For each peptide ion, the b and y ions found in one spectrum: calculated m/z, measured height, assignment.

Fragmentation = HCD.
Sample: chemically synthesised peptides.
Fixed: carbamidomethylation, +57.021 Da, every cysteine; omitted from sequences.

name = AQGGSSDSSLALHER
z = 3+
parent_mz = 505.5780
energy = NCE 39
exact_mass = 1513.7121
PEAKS
175.119; 44 <y1> | 200.103; 33 <b2> | 221.114; 8 <y3^2> | 257.124; 7 <b3> | 277.656; 7 <y4^2> | 304.162; 27 <y2> |
313.174; 3 <y5^2> | 369.716; 6 <y6^2> | 413.233; 3 <y7^2> | 441.220; 58 <y3> | 456.749; 6 <y8^2> | 514.262; 6 <y9^2> |
554.305; 61 <y4> | 557.778; 2 <y10^2> | 625.342; 100 <y5> | 738.426; 43 <y6> | 825.458; 46 <y7> | 912.490; 53 <y8> |
1027.517; 28 <y9> | 1114.549; 11 <y10>
END

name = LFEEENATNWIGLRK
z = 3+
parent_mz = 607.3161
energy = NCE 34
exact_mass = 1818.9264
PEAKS
147.113; 5 <y1> | 261.160; 40 <b2> | 293.705; 2 <y5^2> | 303.214; 14 <y2> | 390.202; 6 <b3> | 416.298; 8 <y3> |
443.767; 3 <y7^2> | 473.319; 100 <y4> | 494.290; 8 <y8^2> | 519.245; 2 <b4> | 529.809; 7 <y9^2> | 586.404; 52 <y5> |
586.830; 16 <y10^2> | 651.352; 18 <y11^2> | 715.873; 25 <y12^2> | 772.483; 34 <y6> | 780.394; 43 <y13^2> | 833.368; 2 <b7> |
853.928; 19 <y14^2> | 886.526; 42 <y7> | 987.573; 44 <y8> | 1058.611; 21 <y9> | 1172.653; 19 <y10> | 1301.696; 9 <y11> |
1430.739; 3 <y12>
END

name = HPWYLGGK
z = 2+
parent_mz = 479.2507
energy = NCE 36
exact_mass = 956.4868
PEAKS
147.113; 43 <y1> | 204.134; 36 <y2> | 235.119; 100 <b2> | 261.156; 98 <y3> | 374.240; 72 <y4> | 410.721; 15 <y7^2> |
421.198; 7 <b3> | 537.303; 79 <y5> | 584.262; 12 <b4> | 723.382; 40 <y6> | 754.367; 3 <b6> | 811.389; 14 <b7> |
820.435; 45 <y7>
END

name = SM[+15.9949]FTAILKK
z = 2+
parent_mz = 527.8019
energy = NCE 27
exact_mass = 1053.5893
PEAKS
147.113; 14 <y1> | 235.075; 38 <b2> | 275.208; 10 <y2> | 382.143; 7 <b3> | 388.292; 9 <y3> | 410.768; 6 <y7^2> |
483.191; 3 <b4> | 484.286; 16 <y8^2> | 501.376; 7 <y4> | 554.228; 3 <b5> | 572.413; 13 <y5> | 667.312; 7 <b6> |
673.461; 31 <y6> | 780.396; 4 <b7> | 820.529; 100 <y7> | 908.491; 2 <b8>
END

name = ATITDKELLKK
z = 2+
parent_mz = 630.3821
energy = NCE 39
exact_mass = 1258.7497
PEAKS
147.113; 93 <y1> | 173.092; 73 <b2> | 275.208; 58 <y2> | 286.176; 5 <b3> | 379.760; 7 <y6^2> | 387.224; 14 <b4> |
388.292; 31 <y3> | 437.274; 6 <y7^2> | 487.798; 27 <y8^2> | 501.376; 39 <y4> | 502.251; 7 <b5> | 544.340; 14 <y9^2> |
594.864; 11 <y10^2> | 630.419; 38 <y5> | 758.513; 47 <y6> | 759.388; 39 <b7> | 872.472; 21 <b8> | 873.540; 41 <y7> |
974.588; 100 <y8> | 985.556; 6 <b9> | 1087.672; 24 <y9>
END

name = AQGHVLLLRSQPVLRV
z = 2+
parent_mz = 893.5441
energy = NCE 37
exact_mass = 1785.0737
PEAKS
200.103; 20 <b2> | 257.124; 7 <b3> | 274.187; 8 <y2> | 387.271; 11 <y3> | 394.183; 100 <b4> | 493.252; 80 <b5> |
583.393; 22 <y5> | 602.352; 28 <b11^2> | 606.336; 47 <b6> | 647.422; 9 <y11^2> | 650.878; 10 <b12^2> | 696.956; 7 <y12^2> |
700.412; 15 <b13^2> | 711.451; 13 <y6> | 719.420; 21 <b7> | 756.954; 8 <b14^2> | 765.486; 5 <y13^2> | 793.996; 8 <y14^2> |
798.483; 30 <y7> | 832.504; 13 <b8> | 835.005; 29 <b15^2> | 988.605; 15 <b9> | 1075.637; 6 <b10> | 1203.696; 17 <b11> |
1293.837; 7 <y11> | 1512.901; 7 <b14>
END

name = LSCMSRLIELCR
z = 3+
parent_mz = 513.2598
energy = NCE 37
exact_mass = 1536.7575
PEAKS
175.119; 43 <y1> | 201.123; 13 <b2> | 335.150; 4 <y2> | 448.234; 16 <y3> | 480.276; 2 <y7^2> | 523.792; 14 <y8^2> |
577.276; 17 <y4> | 589.313; 31 <y9^2> | 669.328; 53 <y10^2> | 690.360; 10 <y5> | 712.844; 100 <y11^2> | 803.444; 12 <y6> |
848.412; 4 <b7> | 1090.538; 3 <b9>
END

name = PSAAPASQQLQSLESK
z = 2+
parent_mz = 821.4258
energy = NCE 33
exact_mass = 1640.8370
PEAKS
147.113; 5 <y1> | 185.092; 21 <b2> | 234.145; 23 <y2> | 256.129; 100 <b3> | 327.166; 67 <b4> | 363.187; 9 <y3> |
424.219; 5 <b5> | 476.271; 6 <y4> | 495.256; 4 <b6> | 563.304; 17 <y5> | 582.288; 3 <b7> | 658.346; 30 <y12^2> |
691.362; 12 <y6> | 693.865; 7 <y13^2> | 710.347; 2 <b8> | 804.446; 11 <y7> | 838.405; 3 <b9> | 932.505; 7 <y8> |
951.489; 2 <b10> | 1060.563; 4 <y9> | 1079.548; 2 <b11> | 1147.595; 14 <y10> | 1218.632; 7 <y11> | 1315.685; 68 <y12> |
1386.722; 6 <y13> | 1408.707; 1 <b14> | 1457.759; 3 <y14> | 1544.792; 2 <y15>
END

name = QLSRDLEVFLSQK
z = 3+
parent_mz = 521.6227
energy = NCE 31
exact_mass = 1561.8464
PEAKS
147.113; 18 <y1> | 238.147; 1 <y4^2> | 242.150; 5 <b2> | 275.171; 10 <y2> | 311.682; 11 <y5^2> | 361.216; 5 <y6^2> |
362.203; 53 <y3> | 421.722; 7 <b7^2> | 475.287; 55 <y4> | 600.310; 2 <b5> | 617.843; 2 <y10^2> | 622.356; 100 <y5> |
661.359; 63 <y11^2> | 708.878; 4 <b12^2> | 713.394; 2 <b6> | 717.901; 19 <y12^2> | 721.424; 41 <y6> | 842.437; 25 <b7> |
850.467; 14 <y7> | 941.505; 8 <b8> | 963.551; 2 <y8> | 1088.573; 2 <b9>
END